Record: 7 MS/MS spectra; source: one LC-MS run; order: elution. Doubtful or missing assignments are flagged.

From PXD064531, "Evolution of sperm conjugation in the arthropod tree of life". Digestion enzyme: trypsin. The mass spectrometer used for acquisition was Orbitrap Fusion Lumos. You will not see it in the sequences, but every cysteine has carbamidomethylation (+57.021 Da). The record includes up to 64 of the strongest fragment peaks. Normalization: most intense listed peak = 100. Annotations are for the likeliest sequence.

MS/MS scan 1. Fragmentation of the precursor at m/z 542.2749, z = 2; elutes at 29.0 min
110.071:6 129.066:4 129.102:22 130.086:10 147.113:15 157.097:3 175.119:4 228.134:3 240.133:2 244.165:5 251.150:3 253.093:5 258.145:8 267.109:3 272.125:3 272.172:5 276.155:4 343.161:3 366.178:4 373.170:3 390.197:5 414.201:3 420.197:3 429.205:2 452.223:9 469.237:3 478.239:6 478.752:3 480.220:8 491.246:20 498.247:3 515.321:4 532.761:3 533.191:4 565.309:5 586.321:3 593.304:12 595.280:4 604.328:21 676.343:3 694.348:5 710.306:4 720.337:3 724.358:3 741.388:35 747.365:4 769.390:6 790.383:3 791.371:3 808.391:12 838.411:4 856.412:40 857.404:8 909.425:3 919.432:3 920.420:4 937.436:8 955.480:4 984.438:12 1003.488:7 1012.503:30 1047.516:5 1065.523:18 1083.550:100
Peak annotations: nothing assigned
Interpretation: no reliable match

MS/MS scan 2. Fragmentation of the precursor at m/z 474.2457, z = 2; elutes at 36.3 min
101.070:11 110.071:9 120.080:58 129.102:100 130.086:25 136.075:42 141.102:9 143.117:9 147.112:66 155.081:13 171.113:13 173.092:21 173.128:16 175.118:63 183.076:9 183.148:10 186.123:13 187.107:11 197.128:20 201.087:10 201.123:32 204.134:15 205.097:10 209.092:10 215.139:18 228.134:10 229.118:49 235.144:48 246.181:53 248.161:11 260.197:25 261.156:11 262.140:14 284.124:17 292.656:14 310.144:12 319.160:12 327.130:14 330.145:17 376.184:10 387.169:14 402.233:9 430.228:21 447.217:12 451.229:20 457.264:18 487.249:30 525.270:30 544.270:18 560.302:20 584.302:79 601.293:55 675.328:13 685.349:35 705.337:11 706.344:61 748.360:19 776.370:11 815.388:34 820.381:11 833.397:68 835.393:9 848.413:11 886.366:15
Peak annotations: [(147.112, "y1 +K"), (204.134, "y2 +G"), (319.160, "y3 +D"), (447.217, "y4 +Q"), (560.302, "y5 +I"), (675.328, "y6 +D"), (776.370, "y7 +T"), (833.397, "y8 +G"), (171.113, "b2 +IG"), (129.102, "y1-18"), (130.086, "y1-17"), (186.123, "y2-18"), (187.107, "y2-17"), (815.388, "y8-18"), (143.117, "a2"), (101.070, "imm Q")]
Interpretation: IGTDIQDGK isolated at M+1
Reliability: 99%
Other contenders: none close
Calculated monoisotopic mass: 945.4767 Da
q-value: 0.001
Probable second peptide in the scan: VYTPGPGEK/2 at m/z 474.25, with y4 430.228, y5 487.249, y6 584.302, y7 685.349, y8 848.413

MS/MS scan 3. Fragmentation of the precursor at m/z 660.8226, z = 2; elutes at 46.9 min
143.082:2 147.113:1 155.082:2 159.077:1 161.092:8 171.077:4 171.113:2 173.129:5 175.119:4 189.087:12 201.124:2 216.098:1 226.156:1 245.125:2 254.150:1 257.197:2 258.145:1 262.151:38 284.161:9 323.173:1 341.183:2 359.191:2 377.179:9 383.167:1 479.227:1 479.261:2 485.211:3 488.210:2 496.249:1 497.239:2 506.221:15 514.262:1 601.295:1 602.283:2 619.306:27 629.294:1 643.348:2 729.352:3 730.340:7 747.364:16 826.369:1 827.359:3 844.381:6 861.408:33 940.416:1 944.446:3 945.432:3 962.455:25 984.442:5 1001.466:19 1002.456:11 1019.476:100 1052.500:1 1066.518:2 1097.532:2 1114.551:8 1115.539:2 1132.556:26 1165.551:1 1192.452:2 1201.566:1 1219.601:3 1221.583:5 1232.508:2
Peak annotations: nothing assigned
Interpretation: no reliable match

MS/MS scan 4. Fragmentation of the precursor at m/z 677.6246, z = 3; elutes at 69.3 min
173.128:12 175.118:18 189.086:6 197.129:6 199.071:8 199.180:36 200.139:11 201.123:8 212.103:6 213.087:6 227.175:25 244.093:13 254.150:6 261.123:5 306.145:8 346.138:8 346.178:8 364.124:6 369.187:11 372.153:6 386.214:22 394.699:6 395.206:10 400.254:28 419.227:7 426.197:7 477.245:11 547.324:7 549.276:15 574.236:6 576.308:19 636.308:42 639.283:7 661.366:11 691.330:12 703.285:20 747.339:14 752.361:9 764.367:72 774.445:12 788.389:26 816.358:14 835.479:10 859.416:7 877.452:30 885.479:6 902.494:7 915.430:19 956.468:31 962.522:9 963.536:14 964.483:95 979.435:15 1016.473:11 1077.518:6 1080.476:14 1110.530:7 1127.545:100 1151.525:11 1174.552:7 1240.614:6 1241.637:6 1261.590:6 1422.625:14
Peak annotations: [(175.118, "y1 +R"), (574.236, "y4 +DM(ox)H"), (703.285, "y5 +E"), (816.358, "y6 +L"), (979.435, "y7 +Y"), (1080.476, "y8 +T"), (1151.525, "y9 +A"), (1422.625, "y12 +PSS"), (639.283, "y5-64"), (752.361, "y6-64"), (915.430, "y7-64"), (1016.473, "y8-64"), (1174.552, "y10-64"), (199.071, "b2-18"), (346.138, "b3-18"), (189.086, "a2")]
Interpretation: ESFMNPSSATYLEDM(ox)HR
Reliability: 90%
Other contenders: none close
Calculated monoisotopic mass: 2029.8510 Da
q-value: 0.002

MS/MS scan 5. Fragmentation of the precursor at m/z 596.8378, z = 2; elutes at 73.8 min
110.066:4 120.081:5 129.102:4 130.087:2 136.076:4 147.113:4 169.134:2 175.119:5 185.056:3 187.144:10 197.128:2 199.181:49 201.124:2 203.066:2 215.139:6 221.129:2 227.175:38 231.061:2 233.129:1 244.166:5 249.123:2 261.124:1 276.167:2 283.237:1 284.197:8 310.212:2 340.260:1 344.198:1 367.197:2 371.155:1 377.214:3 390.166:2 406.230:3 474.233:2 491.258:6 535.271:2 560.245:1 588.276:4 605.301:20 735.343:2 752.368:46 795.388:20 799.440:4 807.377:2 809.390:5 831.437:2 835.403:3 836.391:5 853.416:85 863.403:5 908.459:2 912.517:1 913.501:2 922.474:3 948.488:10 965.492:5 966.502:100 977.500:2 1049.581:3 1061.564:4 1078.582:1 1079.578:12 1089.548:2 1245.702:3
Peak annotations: [(276.167, "y2 +SR(me)"), (377.214, "y3 +T"), (491.258, "y4 +N"), (605.301, "y5 +N"), (752.368, "y6 +F"), (853.416, "y7 +T"), (966.502, "y8 +L"), (1079.578, "y9 +L"), (227.175, "b2 +LL"), (340.260, "b3 +L"), (474.233, "y4-17"), (588.276, "y5-17"), (735.343, "y6-17"), (835.403, "y7-18"), (836.391, "y7-17"), (948.488, "y8-18"), (1061.564, "y9-18"), (799.440, "b7-17"), (199.181, "a2"), (187.144, "int. LT-28"), (197.128, "int. LT-18"), (215.139, "int. LT"), (221.129, "int. TF-28"), (249.123, "int. TF"), (120.081, "imm F")]
Interpretation: LLLTFNNTSR(me)
Reliability: 50%
Other contenders: none close

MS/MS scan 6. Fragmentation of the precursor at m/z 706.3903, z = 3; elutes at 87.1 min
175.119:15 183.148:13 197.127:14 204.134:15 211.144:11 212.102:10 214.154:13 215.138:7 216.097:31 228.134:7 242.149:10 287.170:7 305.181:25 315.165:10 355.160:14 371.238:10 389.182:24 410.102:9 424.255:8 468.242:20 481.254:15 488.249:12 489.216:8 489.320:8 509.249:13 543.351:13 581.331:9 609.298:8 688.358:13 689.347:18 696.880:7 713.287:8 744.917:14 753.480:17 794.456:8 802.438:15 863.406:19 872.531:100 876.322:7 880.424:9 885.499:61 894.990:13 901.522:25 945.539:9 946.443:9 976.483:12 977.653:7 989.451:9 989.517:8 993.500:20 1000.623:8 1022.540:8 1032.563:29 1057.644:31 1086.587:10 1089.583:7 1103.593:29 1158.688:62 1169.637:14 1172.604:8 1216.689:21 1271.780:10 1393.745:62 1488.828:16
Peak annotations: [(175.119, "y1 +R"), (872.531, "y8"), (1000.623, "y9 +K"), (1057.644, "y10 +G"), (1158.688, "y11 +T"), (1271.780, "y12 +I"), (1488.828, "y14 +GC"), (744.917, "y14(2+)"), (794.456, "y15(2+) +V"), (894.990, "y17(2+) +NS"), (216.097, "b2 +TN"), (228.134, "int. LGG"), (287.170, "int. TGK"), (315.165, "int. INS")]
Interpretation: TNINSVGCITGKPLFLGGIR
Reliability: 99%
Other contenders: none close
Calculated monoisotopic mass: 2116.1463 Da
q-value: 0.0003

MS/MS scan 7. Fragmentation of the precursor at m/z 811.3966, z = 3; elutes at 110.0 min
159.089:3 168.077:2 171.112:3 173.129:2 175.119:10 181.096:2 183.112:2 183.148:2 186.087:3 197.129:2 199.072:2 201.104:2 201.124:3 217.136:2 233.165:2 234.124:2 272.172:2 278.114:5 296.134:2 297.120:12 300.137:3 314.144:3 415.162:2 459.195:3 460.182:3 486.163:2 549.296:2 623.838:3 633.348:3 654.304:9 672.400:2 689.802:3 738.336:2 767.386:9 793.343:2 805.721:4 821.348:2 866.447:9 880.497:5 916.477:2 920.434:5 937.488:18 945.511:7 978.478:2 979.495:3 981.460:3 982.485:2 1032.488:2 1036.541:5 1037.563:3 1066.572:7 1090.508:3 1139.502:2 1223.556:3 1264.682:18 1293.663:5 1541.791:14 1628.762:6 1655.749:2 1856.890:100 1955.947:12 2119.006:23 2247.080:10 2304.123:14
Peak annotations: [(175.119, "y1 +R"), (654.304, "y5"), (767.386, "y6 +I"), (866.447, "y7 +V"), (937.488, "y8 +A"), (1036.541, "y9 +V"), (1293.663, "y11 +EQ"), (1856.890, "y16"), (1955.947, "y17 +V"), (978.478, "y17(2+)"), (2119.006, "y18 +Y"), (2247.080, "y19 +Q"), (2304.123, "y20 +G"), (186.087, "b2 +QG"), (314.144, "b3 +Q"), (1139.502, "b10"), (920.434, "y16-17(2+)"), (168.077, "b2-18"), (296.134, "b3-18"), (297.120, "b3-17"), (459.195, "b4-18"), (460.182, "b4-17"), (805.721, "precursor-17(3+)"), (171.112, "int. VA"), (197.129, "int. VP"), (300.137, "int. PMA")]
Interpretation: QGQYVPMAIEEQVAVIYCGVR with a sodium ion in place of a proton (+21.982 Da) (unlocalised)
Reliability: 90%
Other contenders: none close